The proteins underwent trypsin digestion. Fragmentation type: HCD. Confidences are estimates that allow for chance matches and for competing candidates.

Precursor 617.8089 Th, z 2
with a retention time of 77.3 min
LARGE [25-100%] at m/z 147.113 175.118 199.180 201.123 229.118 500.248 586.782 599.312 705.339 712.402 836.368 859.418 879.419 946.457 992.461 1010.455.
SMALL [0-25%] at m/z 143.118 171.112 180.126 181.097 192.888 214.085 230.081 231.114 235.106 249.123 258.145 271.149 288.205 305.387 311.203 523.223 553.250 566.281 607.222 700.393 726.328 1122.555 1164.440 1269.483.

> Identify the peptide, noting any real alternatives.
LDFM[Oxidation]IVSHEK, 99%

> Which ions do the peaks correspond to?
147.113: y1
201.123: a2
229.118: b2
258.145: y2-18
500.248: y4
523.223: b4
599.312: y5
712.402: y6
859.418: y7

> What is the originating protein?
Protein translocase subunit SecD (secD, Q6MKZ2, Bdellovibrio bacteriovorus), residues 202 to 211.

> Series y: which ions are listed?
y1, y4, y5, y6 and y7.